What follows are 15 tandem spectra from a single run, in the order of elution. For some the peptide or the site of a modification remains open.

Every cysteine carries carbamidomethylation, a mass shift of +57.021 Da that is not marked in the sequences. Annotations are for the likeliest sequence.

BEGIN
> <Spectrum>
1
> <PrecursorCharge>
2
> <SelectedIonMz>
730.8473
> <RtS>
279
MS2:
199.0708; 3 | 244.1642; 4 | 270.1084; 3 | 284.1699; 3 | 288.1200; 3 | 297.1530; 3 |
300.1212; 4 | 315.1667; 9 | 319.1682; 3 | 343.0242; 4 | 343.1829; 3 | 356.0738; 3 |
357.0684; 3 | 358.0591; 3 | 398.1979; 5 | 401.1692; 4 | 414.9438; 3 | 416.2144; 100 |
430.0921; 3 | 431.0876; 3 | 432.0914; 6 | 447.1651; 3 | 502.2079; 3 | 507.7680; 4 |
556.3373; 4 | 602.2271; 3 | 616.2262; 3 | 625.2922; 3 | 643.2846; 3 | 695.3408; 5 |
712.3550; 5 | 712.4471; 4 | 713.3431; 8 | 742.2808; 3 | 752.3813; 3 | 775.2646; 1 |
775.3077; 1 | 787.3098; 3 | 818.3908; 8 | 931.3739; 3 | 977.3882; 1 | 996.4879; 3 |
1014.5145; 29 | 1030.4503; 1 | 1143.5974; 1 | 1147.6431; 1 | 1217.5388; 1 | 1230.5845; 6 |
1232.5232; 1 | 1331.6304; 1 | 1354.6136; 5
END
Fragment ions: 244.1642: y(2)+ +PK, 818.3908: y(8)+, 1014.5145: y(10)+ +PV, 507.7680: y(10)++, 1230.5845: y(12)+ +SE, 1331.6304: y(13)+ +T, 447.1651: b(4)+, 643.2846: b(6)+ +PV, 1217.5388: b(12)+, 713.3431: y(7)-H2O+, 996.4879: y(10)-H2O+, 300.1212: b(3)-H2O+, 625.2922: b(6)-H2O+
Candidates, best first: {"ETSEPVSSGQSQPK": 0.90}
Modified residues: none

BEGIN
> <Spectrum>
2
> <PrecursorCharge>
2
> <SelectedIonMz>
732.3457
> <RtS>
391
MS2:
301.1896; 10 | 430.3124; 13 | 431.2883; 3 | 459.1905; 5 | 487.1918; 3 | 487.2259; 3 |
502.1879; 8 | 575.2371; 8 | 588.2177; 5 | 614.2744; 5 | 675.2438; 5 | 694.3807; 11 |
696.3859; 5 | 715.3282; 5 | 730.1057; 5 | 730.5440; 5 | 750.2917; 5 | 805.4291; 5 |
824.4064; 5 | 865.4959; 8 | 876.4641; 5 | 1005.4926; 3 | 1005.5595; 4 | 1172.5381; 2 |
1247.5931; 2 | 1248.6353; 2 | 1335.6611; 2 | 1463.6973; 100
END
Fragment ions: 301.1896: y(3)+ +PGK, 805.4291: y(7)+, 876.4641: y(8)+ +A, 1005.4926: y(9)+ +E, 1247.5931: y(11)+ +NQ, 459.1905: b(4)+, 588.2177: b(5)+ +E
Candidates, best first: {"SENQEANSFRPGK": 0.90}
Modified residues: none

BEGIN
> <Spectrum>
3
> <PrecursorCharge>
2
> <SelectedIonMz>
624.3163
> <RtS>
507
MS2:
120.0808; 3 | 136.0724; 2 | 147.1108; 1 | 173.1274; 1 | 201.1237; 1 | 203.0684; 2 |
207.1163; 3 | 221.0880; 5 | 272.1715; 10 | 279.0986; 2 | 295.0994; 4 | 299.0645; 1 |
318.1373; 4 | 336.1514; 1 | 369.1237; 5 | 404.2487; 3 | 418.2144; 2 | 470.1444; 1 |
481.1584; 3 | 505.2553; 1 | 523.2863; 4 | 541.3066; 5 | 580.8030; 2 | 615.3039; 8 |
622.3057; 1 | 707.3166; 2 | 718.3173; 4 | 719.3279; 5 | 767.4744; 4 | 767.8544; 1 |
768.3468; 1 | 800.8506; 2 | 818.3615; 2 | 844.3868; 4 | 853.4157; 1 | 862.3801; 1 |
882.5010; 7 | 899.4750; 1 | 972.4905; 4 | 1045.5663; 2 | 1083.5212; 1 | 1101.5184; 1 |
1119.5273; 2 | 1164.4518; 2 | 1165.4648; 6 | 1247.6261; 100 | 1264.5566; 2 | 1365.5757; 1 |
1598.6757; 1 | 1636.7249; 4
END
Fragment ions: 147.1108: y(1)+ +K, 404.2487: y(3)+ +KE, 541.3066: y(4)+ +H, 767.4744: y(6)+ +LI, 882.5010: y(7)+ +D, 1045.5663: y(8)+ +Y, 523.2863: y(8)++, 580.8030: y(9)++ +D, 203.0684: b(2)+ +SD, 481.1584: b(4)+ +YD, 707.3166: b(6)+ +LI, 844.3868: b(7)+ +H, 972.4905: b(8)+ +K, 1101.5184: b(9)+ +E, 1083.5212: b(9)-H2O+, 615.3039: precursor-H2O++, 1247.6261: precursor+
Candidates, best first: {"SDYDLIHKEK": 0.99}
Modified residues: none

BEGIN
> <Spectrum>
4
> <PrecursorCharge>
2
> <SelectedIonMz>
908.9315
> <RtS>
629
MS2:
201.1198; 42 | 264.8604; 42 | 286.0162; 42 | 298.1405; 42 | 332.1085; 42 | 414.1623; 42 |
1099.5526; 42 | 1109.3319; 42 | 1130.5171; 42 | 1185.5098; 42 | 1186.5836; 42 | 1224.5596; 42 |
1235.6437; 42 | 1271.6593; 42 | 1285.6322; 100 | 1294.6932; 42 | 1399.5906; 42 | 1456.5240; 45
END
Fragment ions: 1099.5526: y(10)+, 1186.5836: y(11)+ +S, 1285.6322: y(12)+ +V, 201.1198: b(2)+ +LS, 1399.5906: b(13)+, 298.1405: b(3)-H2O+, 332.1085: SDE internal
Candidates, best first: {"LSDESVSAEEHSQISAK": 0.90}
Modified residues: none

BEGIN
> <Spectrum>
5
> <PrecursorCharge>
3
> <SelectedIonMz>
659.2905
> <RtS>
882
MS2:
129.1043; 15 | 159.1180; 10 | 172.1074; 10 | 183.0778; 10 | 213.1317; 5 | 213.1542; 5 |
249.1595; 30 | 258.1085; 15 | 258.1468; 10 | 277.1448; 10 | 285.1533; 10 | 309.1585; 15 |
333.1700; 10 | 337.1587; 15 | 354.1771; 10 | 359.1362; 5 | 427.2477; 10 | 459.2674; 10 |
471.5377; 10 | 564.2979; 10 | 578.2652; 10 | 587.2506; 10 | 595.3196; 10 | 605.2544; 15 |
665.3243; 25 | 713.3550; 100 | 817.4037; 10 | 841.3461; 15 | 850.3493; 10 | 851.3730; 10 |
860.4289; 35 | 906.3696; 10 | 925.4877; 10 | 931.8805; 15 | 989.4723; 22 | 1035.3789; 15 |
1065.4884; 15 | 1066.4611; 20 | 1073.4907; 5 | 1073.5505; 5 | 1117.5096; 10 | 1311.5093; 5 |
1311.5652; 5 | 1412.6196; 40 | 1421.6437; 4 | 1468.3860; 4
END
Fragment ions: 665.3243: y(5)+, 333.1700: y(5)++, 1412.6196: y(11)+, 850.3493: y(14)++ +ESA, 931.8805: y(15)++ +Y, 1065.4884: b(9)+, 1311.5652: b(11)+ +MD, 841.3461: y(14)-H2O++, 249.1595: a(2)+
Candidates, best first: {"LYESAKEDEMDPETYR": 0.90}
Modified residues: none

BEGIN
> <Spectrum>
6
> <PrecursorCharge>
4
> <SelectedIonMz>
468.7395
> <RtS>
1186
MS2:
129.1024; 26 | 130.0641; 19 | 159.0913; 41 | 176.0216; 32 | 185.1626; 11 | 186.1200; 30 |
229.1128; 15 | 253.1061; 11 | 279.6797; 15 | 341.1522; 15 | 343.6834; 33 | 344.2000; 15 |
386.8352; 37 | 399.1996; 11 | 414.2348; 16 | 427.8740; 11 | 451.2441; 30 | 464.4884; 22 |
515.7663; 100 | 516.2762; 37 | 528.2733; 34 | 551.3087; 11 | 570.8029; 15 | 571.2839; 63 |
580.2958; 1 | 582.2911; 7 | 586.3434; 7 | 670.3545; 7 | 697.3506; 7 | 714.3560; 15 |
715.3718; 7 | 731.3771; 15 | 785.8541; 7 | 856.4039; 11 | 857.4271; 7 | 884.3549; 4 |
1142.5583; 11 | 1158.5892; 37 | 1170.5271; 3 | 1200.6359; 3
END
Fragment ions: 279.6797: y(4)++, 344.2000: y(5)++ +E, 451.2441: y(7)++ +DV, 515.7663: y(8)++ +E, 1158.5892: y(9)+ +Q, 186.1200: b(2)+ +GK, 414.2348: b(4)+ +VE, 528.2733: b(5)+ +N, 714.3560: b(6)+ +W, 670.3545: y(5)-NH3+, 571.2839: y(9)-NH3++, 785.8541: y(12)-NH3++, 464.4884: precursor-NH3++++, 159.0913: immonium W
Candidates, best first: {"GKVENWQEDVENRLR": 0.99}
Modified residues: none

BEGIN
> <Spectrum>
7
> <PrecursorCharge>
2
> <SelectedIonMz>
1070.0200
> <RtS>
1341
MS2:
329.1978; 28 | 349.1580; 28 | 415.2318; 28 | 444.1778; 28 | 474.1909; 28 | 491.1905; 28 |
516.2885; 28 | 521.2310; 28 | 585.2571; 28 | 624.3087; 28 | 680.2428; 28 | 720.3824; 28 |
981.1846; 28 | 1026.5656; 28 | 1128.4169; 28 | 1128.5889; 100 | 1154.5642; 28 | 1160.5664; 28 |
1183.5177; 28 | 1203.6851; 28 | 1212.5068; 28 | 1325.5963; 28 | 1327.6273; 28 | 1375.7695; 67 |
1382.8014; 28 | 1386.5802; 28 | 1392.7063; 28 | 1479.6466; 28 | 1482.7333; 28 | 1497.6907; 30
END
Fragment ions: 415.2318: y(4)+, 1128.5889: y(12)+, 474.1909: b(5)+, 1212.5068: b(12)+, 1325.5963: b(13)+ +I, 1497.6907: b(15)+ +AT, 1479.6466: b(15)-H2O+
Candidates, best first: {"GGETEQYFVSGGIATVQPGNK": 0.90}
Modified residues: none

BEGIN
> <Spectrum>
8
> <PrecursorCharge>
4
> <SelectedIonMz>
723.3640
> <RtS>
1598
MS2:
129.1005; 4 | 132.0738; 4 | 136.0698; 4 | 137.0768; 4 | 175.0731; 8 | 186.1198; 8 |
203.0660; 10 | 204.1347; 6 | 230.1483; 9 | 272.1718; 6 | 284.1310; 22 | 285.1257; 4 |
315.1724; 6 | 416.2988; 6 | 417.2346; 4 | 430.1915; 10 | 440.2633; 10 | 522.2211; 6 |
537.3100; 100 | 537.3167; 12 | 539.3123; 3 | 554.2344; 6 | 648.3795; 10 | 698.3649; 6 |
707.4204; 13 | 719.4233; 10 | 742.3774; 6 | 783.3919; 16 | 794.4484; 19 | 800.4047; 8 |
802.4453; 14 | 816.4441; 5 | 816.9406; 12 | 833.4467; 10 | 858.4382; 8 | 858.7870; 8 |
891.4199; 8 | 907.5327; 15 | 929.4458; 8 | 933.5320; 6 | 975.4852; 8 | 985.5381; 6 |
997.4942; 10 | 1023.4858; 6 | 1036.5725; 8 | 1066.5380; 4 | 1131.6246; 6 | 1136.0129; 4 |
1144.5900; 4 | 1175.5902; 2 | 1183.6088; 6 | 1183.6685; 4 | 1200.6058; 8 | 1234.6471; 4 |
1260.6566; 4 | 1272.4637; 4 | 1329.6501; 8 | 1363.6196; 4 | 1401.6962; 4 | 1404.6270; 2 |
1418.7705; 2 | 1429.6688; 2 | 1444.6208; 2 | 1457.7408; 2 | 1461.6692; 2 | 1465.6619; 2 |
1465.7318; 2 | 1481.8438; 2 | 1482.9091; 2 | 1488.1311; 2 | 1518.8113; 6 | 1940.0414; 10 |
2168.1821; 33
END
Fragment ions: 204.1347: y(2)+ +GK, 648.3795: y(6)+, 719.4233: y(7)+ +A, 833.4467: y(8)+ +N, 417.2346: y(8)++, 1200.6058: y(11)+ +GFY, 1329.6501: y(12)+ +E, 1457.7408: y(13)+ +K, 783.3919: y(21)+++, 203.0660: b(2)+ +DS, 430.1915: b(4)+ +VQ, 129.1005: y(1)-H2O+, 175.0731: a(2)+
Candidates, best first: {"DSVQLAEAKEQAYKEGFYNATMIVGK": 0.90}
Modified residues: none

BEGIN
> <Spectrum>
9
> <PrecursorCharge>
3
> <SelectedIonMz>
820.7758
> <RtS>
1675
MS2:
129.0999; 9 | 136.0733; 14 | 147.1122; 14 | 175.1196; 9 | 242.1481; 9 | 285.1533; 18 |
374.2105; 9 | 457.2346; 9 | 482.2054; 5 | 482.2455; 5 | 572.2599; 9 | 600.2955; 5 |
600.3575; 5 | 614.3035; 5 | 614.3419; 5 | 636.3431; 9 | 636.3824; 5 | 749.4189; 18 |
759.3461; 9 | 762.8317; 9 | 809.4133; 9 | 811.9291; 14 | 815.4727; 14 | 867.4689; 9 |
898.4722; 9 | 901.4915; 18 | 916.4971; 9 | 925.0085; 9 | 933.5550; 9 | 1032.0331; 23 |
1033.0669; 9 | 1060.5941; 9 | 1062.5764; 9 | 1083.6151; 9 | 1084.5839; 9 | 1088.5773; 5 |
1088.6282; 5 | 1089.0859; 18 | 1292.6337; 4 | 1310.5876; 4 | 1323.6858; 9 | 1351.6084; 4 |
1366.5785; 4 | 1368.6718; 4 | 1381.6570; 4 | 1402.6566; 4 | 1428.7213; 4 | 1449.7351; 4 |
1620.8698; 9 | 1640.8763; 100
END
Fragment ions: 175.1196: y(1)+ +R, 374.2105: y(3)+ +AQ, 636.3431: y(5)+ +YV, 749.4189: y(6)+ +L, 933.5550: y(8)+ +LA, 1062.5764: y(9)+ +E, 1032.0331: y(18)++, 1088.5773: y(19)++ +L, 285.1533: b(3)+ +GVQ, 1084.5839: b(10)+, 1640.8763: b(15)+, 811.9291: b(15)-H2O++, 129.0999: a(2)+, 242.1481: QL internal, 457.2346: QLSQ internal, 136.0733: immonium Y
Candidates, best first: {"GVQLSQLDDKAKDELALYVAQR": 0.90}
Modified residues: none

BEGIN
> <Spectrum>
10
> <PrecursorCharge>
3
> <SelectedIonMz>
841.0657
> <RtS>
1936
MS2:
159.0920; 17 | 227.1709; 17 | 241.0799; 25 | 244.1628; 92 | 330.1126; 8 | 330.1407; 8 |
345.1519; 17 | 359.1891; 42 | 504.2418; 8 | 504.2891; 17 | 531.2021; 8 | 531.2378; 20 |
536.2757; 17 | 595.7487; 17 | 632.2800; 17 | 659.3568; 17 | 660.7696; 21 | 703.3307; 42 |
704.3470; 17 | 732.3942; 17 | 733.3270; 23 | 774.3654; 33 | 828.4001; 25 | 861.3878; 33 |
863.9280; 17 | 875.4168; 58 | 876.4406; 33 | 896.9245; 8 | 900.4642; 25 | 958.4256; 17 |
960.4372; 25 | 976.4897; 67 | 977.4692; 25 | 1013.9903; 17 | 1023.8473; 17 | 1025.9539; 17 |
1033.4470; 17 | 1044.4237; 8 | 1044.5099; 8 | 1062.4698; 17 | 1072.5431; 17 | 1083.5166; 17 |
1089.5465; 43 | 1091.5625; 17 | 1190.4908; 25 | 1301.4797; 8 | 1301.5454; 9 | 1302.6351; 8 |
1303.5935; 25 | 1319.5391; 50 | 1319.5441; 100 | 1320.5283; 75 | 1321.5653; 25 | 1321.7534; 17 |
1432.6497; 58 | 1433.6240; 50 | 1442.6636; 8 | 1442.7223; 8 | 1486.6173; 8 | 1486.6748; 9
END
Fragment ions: 244.1628: y(2)+ +PK, 359.1891: y(3)+ +D, 703.3307: y(6)+ +CAL, 774.3654: y(7)+ +A, 875.4168: y(8)+ +T, 976.4897: y(9)+ +T, 1089.5465: y(10)+ +L, 861.3878: b(7)+, 531.2378: b(9)++ +EA, 1190.4908: b(10)+ +E, 595.7487: b(10)++, 1319.5441: b(11)+ +E, 1432.6497: b(12)+ +L, 1072.5431: y(10)-NH3+, 536.2757: y(10)-H2O++, 1442.7223: y(13)-H2O+, 1013.9903: y(18)-H2O++, 330.1126: b(3)-H2O+, 1044.4237: b(9)-NH3+, 1301.5454: b(11)-H2O+
Candidates, best first: {"ESMERIDEAEELLTTACALDPK": 0.90}
Modified residues: only the fixed ones

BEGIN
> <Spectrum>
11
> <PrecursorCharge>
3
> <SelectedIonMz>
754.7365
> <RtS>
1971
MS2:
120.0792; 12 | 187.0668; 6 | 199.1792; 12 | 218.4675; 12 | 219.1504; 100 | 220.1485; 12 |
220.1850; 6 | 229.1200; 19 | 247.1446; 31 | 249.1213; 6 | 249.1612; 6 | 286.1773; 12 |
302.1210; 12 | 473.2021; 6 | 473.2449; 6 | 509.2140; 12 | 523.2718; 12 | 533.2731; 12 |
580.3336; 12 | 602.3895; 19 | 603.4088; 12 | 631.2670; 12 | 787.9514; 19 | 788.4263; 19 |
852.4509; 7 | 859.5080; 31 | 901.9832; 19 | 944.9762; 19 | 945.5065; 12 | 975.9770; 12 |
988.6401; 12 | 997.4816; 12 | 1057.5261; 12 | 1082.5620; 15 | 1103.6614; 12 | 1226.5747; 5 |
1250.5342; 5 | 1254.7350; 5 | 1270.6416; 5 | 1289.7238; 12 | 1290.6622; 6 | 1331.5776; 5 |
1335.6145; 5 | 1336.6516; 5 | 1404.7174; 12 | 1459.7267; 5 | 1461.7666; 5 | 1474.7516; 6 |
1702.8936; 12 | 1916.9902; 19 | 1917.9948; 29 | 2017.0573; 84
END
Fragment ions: 859.5080: y(7)+, 1702.8936: y(14)+, 1916.9902: y(16)+ +DV, 247.1446: b(2)+ +VF, 219.1504: a(2)+, 120.0792: immonium F, 1917.9948: y(16)+ isotope
Candidates, best first: {"VFVDVEGLDWDKAWSIVRK": 0.90}
Modified residues: none

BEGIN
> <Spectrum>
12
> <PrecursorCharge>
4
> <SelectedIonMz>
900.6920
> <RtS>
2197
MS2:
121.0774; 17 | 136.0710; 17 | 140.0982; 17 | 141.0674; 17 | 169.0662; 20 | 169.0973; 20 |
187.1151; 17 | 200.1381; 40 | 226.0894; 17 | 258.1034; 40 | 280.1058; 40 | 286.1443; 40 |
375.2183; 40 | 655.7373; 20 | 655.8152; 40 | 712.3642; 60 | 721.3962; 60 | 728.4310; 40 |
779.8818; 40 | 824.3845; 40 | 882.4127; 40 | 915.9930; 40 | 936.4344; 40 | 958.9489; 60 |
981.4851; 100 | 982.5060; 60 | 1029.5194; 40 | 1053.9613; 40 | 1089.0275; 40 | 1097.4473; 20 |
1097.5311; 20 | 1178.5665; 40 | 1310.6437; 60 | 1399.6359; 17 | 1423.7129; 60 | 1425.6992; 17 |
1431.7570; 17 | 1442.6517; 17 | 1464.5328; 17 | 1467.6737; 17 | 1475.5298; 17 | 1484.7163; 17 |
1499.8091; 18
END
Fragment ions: 981.4851: y(9)+, 958.9489: y(17)++, 1089.0275: y(19)++ +FI, 824.3845: b(7)+, 1310.6437: b(12)+, 655.8152: b(12)++, 1423.7129: b(13)+ +I, 712.3642: b(13)++, 1484.7163: b(26)++, 1178.5665: b(11)-H2O+
Candidates, best first: {"SDLIEHELTSANIFINCSSFLNIPHDDGVSVR": 0.60}

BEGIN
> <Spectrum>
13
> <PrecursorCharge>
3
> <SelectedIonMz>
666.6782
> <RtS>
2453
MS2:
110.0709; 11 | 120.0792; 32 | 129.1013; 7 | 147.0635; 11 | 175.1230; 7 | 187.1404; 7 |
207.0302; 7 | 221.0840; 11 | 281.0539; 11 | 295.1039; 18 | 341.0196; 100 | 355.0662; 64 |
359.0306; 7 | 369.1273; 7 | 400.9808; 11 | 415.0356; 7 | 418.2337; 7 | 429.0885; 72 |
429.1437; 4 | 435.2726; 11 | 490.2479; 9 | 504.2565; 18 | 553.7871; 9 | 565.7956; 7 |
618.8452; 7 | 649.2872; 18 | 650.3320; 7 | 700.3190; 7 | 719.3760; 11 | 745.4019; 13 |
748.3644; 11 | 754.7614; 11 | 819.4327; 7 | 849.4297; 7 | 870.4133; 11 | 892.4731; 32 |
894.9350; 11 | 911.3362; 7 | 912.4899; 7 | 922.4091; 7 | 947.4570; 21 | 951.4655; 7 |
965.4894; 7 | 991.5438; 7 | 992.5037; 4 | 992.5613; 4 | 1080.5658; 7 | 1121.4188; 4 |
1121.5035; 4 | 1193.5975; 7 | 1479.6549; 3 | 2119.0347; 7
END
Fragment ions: 435.2726: y(3)+ +FLR, 745.4019: y(5)+ +FY, 892.4731: y(6)+ +F, 991.5438: y(7)+ +V, 700.3190: b(6)+, 504.2565: b(9)++ +LGH, 553.7871: b(10)++ +V, 110.0709: immonium H, 120.0792: immonium F
Candidates, best first: {"RDDLEALGHVFFYFLR": 0.90}
Modified residues: none

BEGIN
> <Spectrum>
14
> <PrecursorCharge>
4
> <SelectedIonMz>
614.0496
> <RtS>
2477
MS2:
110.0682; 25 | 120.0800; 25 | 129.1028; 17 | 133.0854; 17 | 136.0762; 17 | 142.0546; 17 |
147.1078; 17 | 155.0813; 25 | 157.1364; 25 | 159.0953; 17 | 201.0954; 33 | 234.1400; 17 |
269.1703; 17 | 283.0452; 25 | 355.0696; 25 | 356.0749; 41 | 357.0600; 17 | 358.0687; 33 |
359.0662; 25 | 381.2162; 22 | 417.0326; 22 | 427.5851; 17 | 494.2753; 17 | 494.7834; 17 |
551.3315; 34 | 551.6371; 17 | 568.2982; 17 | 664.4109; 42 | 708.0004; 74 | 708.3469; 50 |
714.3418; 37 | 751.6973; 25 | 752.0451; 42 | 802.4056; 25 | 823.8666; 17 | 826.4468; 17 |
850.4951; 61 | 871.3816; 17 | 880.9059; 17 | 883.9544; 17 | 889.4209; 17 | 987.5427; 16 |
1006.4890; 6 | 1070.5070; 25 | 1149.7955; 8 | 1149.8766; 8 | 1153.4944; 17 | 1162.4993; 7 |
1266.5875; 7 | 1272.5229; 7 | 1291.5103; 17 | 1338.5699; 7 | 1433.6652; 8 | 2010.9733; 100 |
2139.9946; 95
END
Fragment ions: 381.2162: y(3)+ +FSK, 664.4109: y(6)+ +LGI, 850.4951: y(7)+ +W, 987.5427: y(8)+ +H, 494.2753: y(8)++, 826.4468: y(13)++, 883.9544: y(14)++ +D, 2010.9733: y(16)+ +DE, 2139.9946: y(17)+ +E, 1070.5070: y(17)++, 751.6973: y(18)+++ +L, 129.1028: y(1)-H2O+, 120.0800: immonium F
Candidates, best first: {"EALEDEDFDRFVHWLGIFSK": 0.90}
Modified residues: none

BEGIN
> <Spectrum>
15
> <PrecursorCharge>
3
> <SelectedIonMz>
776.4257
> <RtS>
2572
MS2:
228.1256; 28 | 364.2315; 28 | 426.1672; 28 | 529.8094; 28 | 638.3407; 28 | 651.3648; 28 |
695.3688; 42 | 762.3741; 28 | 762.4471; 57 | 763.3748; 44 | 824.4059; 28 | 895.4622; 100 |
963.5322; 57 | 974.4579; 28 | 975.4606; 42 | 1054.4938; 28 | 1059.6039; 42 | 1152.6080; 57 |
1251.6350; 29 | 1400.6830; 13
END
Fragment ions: 638.3407: y(6)+, 695.3688: y(7)+ +G, 824.4059: y(8)+ +E, 895.4622: y(9)+ +A, 1152.6080: y(12)+ +GSI, 1251.6350: y(13)+ +V, 364.2315: b(3)+ +IHI, 762.4471: b(7)+, 963.5322: b(9)+ +NS, 1059.6039: b(10)-NH3+, 529.8094: b(10)-H2O++, 651.3648: b(13)-H2O++
Candidates, best first: {"IHIVDALNSIVGSIAEGGFSLSK": 0.90}
Modified residues: none

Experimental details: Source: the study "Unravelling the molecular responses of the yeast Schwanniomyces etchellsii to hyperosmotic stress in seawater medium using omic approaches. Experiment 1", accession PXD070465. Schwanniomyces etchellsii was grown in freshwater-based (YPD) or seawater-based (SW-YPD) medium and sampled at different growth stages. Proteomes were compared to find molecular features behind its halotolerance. Experimental condition: organism: Schwanniomyces etchellsii; strain: CECT 11406; material: yeast cells. The protease used was trypsin. Acquisition instrument: TripleTOF 6600+.